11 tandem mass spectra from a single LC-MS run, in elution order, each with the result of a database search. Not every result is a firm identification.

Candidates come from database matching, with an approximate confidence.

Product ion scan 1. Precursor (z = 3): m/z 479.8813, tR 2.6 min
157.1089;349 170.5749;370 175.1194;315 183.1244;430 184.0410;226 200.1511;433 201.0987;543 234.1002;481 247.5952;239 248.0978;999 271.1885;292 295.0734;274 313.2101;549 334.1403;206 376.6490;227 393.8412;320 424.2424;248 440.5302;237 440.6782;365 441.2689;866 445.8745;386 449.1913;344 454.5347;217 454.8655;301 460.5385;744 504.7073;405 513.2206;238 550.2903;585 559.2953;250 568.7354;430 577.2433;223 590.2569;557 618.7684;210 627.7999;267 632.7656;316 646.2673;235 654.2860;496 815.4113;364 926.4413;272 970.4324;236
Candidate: RRQEQQQQQR + an iron(III) ion in place of three protons (+52.911 Da) (site open)
Conf.: 90%
Fragment matches: y(1) = 175.1194; y(4) = 559.2953; y(6) = 815.4113; b(2) = 313.2101; b(2)++ = 157.1089; b(3) = 441.2689; b(3)-NH3 = 424.2424

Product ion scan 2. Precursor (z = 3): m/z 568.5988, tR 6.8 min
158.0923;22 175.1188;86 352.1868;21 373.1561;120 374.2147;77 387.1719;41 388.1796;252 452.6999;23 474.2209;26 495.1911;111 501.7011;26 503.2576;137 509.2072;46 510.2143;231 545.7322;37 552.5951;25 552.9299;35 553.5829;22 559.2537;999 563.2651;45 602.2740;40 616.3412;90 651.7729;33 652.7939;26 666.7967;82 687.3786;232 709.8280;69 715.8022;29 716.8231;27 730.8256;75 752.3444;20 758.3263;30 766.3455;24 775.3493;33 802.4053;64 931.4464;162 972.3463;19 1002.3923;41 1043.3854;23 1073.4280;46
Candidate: M[Oxidation]RS[Dehydrated]REDEDALEQAR
Conf.: 40%
Alternatives: M[Oxidation]RSRED[Dehydrated]EDALEQAR (prob. 30%); M[Oxidation]RSRE[Dehydrated]DEDALEQAR (prob. 15%)
The peaks do not settle the modification site.
Fragment matches for the first candidate: y(1) = 175.1188; y(3) = 374.2147; y(4) = 503.2576; y(5) = 616.3412; y(6) = 687.3786; y(7) = 802.4053; y(8) = 931.4464; b(6)++ = 387.1719; b(8)++ = 509.2072; y(1)-NH3 = 158.0923

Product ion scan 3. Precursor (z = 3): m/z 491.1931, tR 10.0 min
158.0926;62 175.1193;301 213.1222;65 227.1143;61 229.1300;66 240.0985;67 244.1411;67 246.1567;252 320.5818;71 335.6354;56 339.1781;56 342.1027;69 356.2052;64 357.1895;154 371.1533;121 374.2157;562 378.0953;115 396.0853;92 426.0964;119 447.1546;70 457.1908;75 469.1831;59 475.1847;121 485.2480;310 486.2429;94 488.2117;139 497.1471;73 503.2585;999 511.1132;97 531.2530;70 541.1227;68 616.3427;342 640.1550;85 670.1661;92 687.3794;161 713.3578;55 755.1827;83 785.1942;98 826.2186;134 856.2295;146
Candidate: SREDEDALEQAR and an iron(III) ion in place of three protons (+52.911 Da), position not fixed by the fragments
Conf.: 90%
Fragment matches: y(1) = 175.1193; y(2) = 246.1567; y(3) = 374.2157; y(4) = 503.2585; y(5) = 616.3427; y(6) = 687.3794; b(2) = 244.1411; b(4) = 488.2117; b(5) = 670.1661; b(6) = 785.1942; b(7) = 856.2295; y(1)-NH3 = 158.0926; y(2)-NH3 = 229.1300; y(3)-H2O = 356.2052; y(3)-NH3 = 357.1895; y(4)-H2O = 485.2480; b(2)-NH3 = 227.1143

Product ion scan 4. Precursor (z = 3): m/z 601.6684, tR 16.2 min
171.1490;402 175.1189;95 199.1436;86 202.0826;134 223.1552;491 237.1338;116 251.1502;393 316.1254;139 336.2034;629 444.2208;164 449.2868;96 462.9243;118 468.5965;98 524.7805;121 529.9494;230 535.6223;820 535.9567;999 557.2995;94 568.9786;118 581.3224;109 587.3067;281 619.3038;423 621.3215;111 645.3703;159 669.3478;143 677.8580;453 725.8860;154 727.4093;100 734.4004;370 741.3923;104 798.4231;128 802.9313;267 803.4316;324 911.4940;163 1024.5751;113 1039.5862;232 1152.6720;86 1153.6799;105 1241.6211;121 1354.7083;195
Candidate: no confident match

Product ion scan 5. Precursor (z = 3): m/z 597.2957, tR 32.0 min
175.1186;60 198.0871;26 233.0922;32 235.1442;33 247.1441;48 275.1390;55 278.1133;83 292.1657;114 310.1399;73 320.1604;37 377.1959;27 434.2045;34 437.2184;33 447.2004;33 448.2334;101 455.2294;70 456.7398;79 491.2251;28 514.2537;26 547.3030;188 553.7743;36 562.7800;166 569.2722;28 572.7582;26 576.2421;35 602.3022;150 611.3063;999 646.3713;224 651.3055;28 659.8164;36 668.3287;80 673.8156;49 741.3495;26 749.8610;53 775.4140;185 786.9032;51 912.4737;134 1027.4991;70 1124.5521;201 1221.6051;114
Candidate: YKYNPPDHEVVAMAR
Conf.: 99%
Monoisotopic mass: 1788.8617 Da
Precursor mass error: +2.0 ppm
Explained intensity: 91%
Termini: one end was not made by the enzyme
Fragment matches: y(1) = 175.1186; y(3) = 377.1959; y(4) = 448.2334; y(5) = 547.3030; y(6) = 646.3713; y(7) = 775.4140; y(8) = 912.4737; y(8)++ = 456.7398; y(9) = 1027.4991; y(9)++ = 514.2537; y(10) = 1124.5521; y(10)++ = 562.7800; y(11) = 1221.6051; y(11)++ = 611.3063; y(12)++ = 668.3287; y(13)++ = 749.8610; b(2) = 292.1657; b(3) = 455.2294; b(4) = 569.2722; b(9)++ = 572.7582; y(10)-H2O++ = 553.7743; y(11)-H2O++ = 602.3022; y(12)-NH3++ = 659.8164; y(13)-NH3++ = 741.3495; b(2)-NH3 = 275.1390; b(3)-H2O = 437.2184; internal YN = 278.1133; internal PPD = 310.1399; internal PPDH = 447.2004; internal PPDHE = 576.2421

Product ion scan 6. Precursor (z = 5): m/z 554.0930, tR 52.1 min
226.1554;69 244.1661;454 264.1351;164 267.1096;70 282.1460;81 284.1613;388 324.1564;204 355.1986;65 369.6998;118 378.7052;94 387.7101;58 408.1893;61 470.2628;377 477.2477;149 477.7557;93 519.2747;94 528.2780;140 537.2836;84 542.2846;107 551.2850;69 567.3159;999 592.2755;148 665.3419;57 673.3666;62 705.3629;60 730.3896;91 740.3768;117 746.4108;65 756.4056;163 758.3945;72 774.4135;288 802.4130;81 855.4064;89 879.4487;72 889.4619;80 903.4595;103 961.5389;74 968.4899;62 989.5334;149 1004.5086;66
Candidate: unknown

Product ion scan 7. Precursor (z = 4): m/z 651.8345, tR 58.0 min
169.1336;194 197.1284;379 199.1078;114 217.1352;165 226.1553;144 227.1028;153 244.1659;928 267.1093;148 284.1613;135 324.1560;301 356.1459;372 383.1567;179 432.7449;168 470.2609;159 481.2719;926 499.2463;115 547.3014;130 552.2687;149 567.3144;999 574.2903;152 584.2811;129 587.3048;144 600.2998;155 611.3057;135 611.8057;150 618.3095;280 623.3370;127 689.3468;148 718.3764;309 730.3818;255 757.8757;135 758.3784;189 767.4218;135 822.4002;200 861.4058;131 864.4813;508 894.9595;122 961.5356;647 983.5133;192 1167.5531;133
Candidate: KADTTTPTTIDPIHEPPSLPPEPK and a sodium ion in place of a proton (+21.982 Da), position not fixed by the fragments
Conf.: 90%
Fragment matches: y(2) = 244.1659; y(4) = 470.2609; y(5) = 567.3144; y(5)++ = 284.1613; y(7) = 767.4218; y(8) = 864.4813; y(8)++ = 432.7449; y(9) = 961.5356; y(9)++ = 481.2719; y(16)++ = 894.9595; y(20)+++ = 730.3818; b(6) = 618.3095; b(11) = 1167.5531; b(11)++ = 584.2811; b(13)++ = 689.3468; b(14)++ = 757.8757; b(15)++ = 822.4002; y(2)-H2O = 226.1553; b(5)-H2O = 499.2463; b(6)-H2O = 600.2998; internal TP = 199.1078; internal EP = 227.1028; internal HE = 267.1093; internal EPP = 324.1560; b(14)++ iso1 = 758.3784

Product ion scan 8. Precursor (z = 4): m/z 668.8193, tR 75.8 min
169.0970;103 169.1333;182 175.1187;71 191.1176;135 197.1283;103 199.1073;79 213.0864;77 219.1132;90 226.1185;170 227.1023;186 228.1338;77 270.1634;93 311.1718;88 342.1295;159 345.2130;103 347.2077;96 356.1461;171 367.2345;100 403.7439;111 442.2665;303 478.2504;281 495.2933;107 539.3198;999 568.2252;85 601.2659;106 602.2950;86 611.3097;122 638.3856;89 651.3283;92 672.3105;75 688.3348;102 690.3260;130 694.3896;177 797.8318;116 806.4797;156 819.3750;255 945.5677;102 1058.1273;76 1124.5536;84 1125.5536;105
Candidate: FAKMPDEPEEPVVAVSSPAVPPPTK and an iron(III) ion in place of three protons (+52.911 Da), position not fixed by the fragments
Conf.: 40%
Fragment matches: y(3) = 345.2130; y(4) = 442.2665; y(5) = 539.3198; y(5)++ = 270.1634; y(6) = 638.3856; y(8) = 806.4797; y(8)++ = 403.7439; b(2) = 219.1132; b(3) = 347.2077; b(4) = 478.2504; b(6) = 690.3260; b(7) = 819.3750; b(6)-H2O = 672.3105; a(2) = 191.1176; internal PA = 169.0970; internal PV-CO = 169.1333; internal PV = 197.1283; internal PT = 199.1073; internal PD = 213.0864; internal EP = 227.1023; internal PDE = 342.1295; internal PVVA = 367.2345

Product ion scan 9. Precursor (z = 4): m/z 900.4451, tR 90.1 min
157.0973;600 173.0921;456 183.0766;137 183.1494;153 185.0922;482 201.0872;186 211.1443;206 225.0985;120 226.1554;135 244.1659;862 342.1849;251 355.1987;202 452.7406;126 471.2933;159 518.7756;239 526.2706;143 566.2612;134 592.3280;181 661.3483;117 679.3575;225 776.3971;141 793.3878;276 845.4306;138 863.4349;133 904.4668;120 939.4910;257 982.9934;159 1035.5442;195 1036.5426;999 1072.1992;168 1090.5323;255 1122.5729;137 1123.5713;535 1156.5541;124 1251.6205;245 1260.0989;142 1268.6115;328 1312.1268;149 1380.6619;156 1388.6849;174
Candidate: EAPSPLMIHSPQMSQFQSLTHQSPPQQN[Deamidated]VQPK
Conf.: 60%
Alternatives: EAPSPLMIHSPQMSQFQSLTHQSPPQQ[Deamidated]NVQPK (prob. 15%); EAPSPLMIHSPQMSQFQSLTHQSPPQ[Deamidated]QNVQPK (prob. 15%)
The peaks do not settle the modification site.
Fragment matches for the first candidate: y(2) = 244.1659; y(4) = 471.2933; y(8) = 939.4910; y(9) = 1036.5426; y(9)++ = 518.7756; y(10) = 1123.5713; y(11) = 1251.6205; y(12) = 1388.6849; y(15)++ = 845.4306; y(17)++ = 982.9934; y(19)++ = 1090.5323; y(22)++ = 1268.6115; y(23)++ = 1312.1268; y(24)++ = 1380.6619; y(28)+++ = 1072.1992; b(2) = 201.0872; y(2)-H2O = 226.1554; y(3)-NH3 = 355.1987; y(22)-NH3++ = 1260.0989; b(2)-H2O = 183.0766; a(2) = 173.0921; internal PS-CO = 157.0973; internal PL-CO = 183.1494; internal PS = 185.0922; internal PL = 211.1443; internal HS = 225.0985; internal PLM = 342.1849; internal PSPLM = 526.2706; internal PLMIH = 592.3280; internal PLMIHS = 679.3575

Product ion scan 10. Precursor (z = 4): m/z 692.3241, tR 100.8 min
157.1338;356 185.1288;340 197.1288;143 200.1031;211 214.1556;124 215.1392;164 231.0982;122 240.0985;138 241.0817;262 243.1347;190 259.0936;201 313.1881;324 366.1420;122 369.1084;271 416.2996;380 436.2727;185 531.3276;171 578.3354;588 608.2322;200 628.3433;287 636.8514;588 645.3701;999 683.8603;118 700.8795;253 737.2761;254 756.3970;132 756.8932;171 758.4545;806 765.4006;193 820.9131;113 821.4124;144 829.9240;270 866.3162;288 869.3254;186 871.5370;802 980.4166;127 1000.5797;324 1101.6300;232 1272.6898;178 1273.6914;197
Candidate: IAQLEEELEEEQGNTELINDRLK, carrying an iron(III) ion in place of three protons (+52.911 Da) at an undetermined site
Conf.: 90%
Fragment matches: y(3) = 416.2996; y(4) = 531.3276; y(5) = 645.3701; y(6) = 758.4545; y(7) = 871.5370; y(7)++ = 436.2727; y(8) = 1000.5797; y(9) = 1101.6300; y(11) = 1272.6898; y(11)++ = 636.8514; y(12)++ = 700.8795; y(13)++ = 765.4006; y(14)++ = 829.9240; b(2) = 185.1288; b(3) = 313.1881; b(5) = 608.2322; b(6) = 737.2761; b(7) = 866.3162; y(5)-NH3 = 628.3433; y(13)-H2O++ = 756.3970; y(13)-NH3++ = 756.8932; y(14)-H2O++ = 820.9131; y(14)-NH3++ = 821.4124; a(2) = 157.1338; internal AQ = 200.1031; internal EL-CO = 215.1392; internal TE = 231.0982; internal EE-H2O = 241.0817; internal EL = 243.1347; internal EE = 259.0936; y(11) iso1 = 1273.6914

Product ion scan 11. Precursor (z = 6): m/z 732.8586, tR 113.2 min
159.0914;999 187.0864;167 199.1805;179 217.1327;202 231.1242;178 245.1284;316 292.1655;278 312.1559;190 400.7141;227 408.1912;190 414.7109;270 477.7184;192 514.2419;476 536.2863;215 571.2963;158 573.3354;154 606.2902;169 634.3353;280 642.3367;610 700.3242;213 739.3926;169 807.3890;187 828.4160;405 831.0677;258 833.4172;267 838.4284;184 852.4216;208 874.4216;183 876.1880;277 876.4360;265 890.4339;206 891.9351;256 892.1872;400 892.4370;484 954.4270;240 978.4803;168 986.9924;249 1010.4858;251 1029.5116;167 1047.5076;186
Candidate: KHAAYAWPFYKPVDVEALGLHDYC[Carbamidomethyl]DIIKHPM[Dioxidation]DMSTIK
Conf.: 20%
Alternatives: KHAAYAWPFYKPVDVEALGLHDYC[Carbamidomethyl]DIIKHPMDM[Dioxidation]STIK (prob. 20%)
The peaks do not settle the modification site.
Fragment matches for the first candidate: y(8) = 954.4270; y(8)++ = 477.7184; y(26)+++ = 1010.4858; b(5) = 571.2963; b(6) = 642.3367; b(7) = 828.4160; b(7)++ = 414.7109; internal PVD = 312.1559; internal PFY = 408.1912; internal PFYK = 536.2863; imm. W = 159.0914

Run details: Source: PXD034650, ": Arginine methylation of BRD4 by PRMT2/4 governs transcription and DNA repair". In terms of species, the sample is from Homo sapiens. Conditions of this sample: strain: HEK293T; material: Myc-BRD4 immunoprecipitate gel band; genotype: overexpression of Myc-BRD4. Protein digestion was performed with trypsin. Recorded with HCD fragmentation (instrument: Orbitrap Fusion Lumos).